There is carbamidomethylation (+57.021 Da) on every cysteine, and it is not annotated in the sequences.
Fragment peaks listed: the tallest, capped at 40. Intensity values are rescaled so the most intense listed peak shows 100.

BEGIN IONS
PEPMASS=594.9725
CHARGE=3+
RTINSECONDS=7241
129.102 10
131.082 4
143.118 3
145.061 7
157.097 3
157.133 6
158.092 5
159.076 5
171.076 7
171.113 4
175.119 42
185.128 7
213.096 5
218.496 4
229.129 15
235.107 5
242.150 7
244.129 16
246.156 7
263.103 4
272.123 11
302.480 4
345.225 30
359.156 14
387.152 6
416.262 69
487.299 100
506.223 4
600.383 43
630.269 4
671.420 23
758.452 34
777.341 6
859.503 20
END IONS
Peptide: SGVDGVDFFTSAIAAVAR (confidence 0.99)
Matched intensity: 96%
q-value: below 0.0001
Measured neutral mass: 1781.896 Da
Residues the ladder does not order: S1-G2, G5-D7
Marked peaks: 487.299 y5, 416.262 y4, 600.383 y6, 175.119 y1, 758.452 y8, 345.225 y3, 671.420 y7, 859.503 y9, 244.129 b3, 229.129 y2-NH3, 359.156 b4, 272.123 internal-GVD, 129.102 internal-GV-CO, 246.156 y2, 242.150 internal-AAV, 185.128 internal-AI, 145.061 b2, 157.133 internal-AI-CO, 777.341 b8, 387.152 internal-DGVD, 235.107 internal-DF-CO, 159.076 internal-SA, 158.092 y1-NH3, 131.082 internal-SA-CO, 263.103 internal-DF, 171.113 internal-AV, 630.269 b7, 157.097 internal-GV, 143.118 internal-AV-CO

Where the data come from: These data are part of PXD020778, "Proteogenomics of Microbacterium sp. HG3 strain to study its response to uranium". Organism: Microbacterium sp. Experimental condition: strain: HG3. The protein sample was treated with trypsin for digestion. Acquisition instrument: Q Exactive HF.